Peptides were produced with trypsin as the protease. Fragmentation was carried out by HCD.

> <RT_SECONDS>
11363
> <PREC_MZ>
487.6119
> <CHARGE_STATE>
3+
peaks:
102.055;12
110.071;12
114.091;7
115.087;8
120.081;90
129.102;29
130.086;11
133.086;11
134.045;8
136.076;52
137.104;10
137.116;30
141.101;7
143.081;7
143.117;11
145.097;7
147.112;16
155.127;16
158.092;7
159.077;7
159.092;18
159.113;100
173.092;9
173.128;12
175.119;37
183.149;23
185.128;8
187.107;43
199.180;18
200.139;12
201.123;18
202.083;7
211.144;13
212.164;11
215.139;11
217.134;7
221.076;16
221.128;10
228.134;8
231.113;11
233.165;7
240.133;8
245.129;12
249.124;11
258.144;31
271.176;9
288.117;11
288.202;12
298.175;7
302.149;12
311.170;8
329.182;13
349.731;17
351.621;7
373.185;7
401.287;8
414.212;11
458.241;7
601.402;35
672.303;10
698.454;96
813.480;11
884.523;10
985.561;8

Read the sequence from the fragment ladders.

The precursor m/z of 487.6119 at charge 3+ translates to a neutral mass of 1459.814 Da.

Reading the y ions from the C-terminus, with water plus a proton (19.018) as the start:
y1 175.119: +156.101 = R
y2 288.202: +113.083 = L/I
y3 401.287: +113.085 = L/I
y5 601.402: +200.115 = a gap (could be L/I + S, or T + V, in either order)
y6 698.454: +97.052 = P
y7 813.480: +115.026 = D
y8 884.523: +71.043 = A
y9 985.561: +101.038 = T
Subtract the last y ion from the whole peptide (MH+): 475.26 = residues not identified by this step

b ladder (N-terminus first), start = proton (1.007):
b2 187.107: +186.100 = a gap (could be S + V, in either order)
b3 258.144: +71.037 = A
b4 329.182: +71.038 = A

b 329.182 plus y 985.561 differs from the neutral mass plus two protons by 147.09 = F

Result: [186.100]AAFTADP[200.115]LLR, incomplete where a mass is shown. Read L as L or I.

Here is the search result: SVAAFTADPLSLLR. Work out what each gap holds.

SV weighs 186.100, for the gap of 186.100.
LS weighs 200.116, for the gap of 200.115.
Calculated mass 1459.803 Da; observed 1459.814 Da.

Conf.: confident
Ion assignments: a2 at 159.113; y6 at 698.454; Imm-F at 120.081; b2 at 187.107; y1 at 175.119; y5 at 601.402; b3 at 258.144; int(PL-CO) at 183.149; int(LS) at 201.123; y6(2+) at 349.731; int(PL) at 211.144; b4 at 329.182; int(LS-CO) at 173.128; y2 at 288.202; int(FT-H2O) at 231.113; int(FT) at 249.124; y7 at 813.480; int(TAD) at 288.117; y8 at 884.523; int(FT-CO) at 221.128; y2-NH3 at 271.176; int(TA) at 173.092; int(AA-CO) at 115.087; y3 at 401.287; b4-H2O at 311.170; b3-H2O at 240.133; y9 at 985.561; int(PLS) at 298.175; y1-NH3 at 158.092; b5-H2O at 458.241; int(AA) at 143.081; int(TA-CO) at 145.097